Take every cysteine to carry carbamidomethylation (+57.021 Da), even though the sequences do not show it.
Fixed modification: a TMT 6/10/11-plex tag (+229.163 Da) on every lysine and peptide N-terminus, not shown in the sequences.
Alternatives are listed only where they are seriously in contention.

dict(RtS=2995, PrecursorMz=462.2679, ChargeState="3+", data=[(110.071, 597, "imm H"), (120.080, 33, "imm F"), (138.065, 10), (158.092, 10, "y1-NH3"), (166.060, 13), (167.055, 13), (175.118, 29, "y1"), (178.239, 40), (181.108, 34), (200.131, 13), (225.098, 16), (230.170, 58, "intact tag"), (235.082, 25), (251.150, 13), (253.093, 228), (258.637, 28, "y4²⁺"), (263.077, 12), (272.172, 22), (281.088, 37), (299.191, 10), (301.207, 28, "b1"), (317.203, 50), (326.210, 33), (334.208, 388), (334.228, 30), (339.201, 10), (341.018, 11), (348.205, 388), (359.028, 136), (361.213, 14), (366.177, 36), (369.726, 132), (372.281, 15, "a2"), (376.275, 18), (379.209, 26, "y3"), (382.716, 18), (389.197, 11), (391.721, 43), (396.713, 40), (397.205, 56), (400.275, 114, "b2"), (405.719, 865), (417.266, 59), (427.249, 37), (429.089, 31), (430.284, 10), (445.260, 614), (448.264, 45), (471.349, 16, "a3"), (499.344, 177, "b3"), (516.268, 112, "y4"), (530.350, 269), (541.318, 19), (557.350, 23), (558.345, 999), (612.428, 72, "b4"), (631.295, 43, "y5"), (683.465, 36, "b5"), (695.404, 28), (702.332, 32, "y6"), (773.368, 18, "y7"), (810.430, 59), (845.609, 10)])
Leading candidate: AVVLAAN[+0.9840]HFGR [95%]
Modifications: deamidation on N7
Calculated mass: 1383.7826 Da
Error: -0.5 ppm
Matched intensity: 23%
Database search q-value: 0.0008
Source protein: proton-translocating NAD(P)(+) transhydrogenase (NNT, A0ABI7ZK95)
Position in protein: 205-215
Taxon: Felis catus

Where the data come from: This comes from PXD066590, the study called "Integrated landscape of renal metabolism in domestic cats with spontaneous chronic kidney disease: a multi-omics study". The sample was prepared from Felis catus. The proteins had been digested by trypsin. Instrument | Orbitrap Fusion Lumos.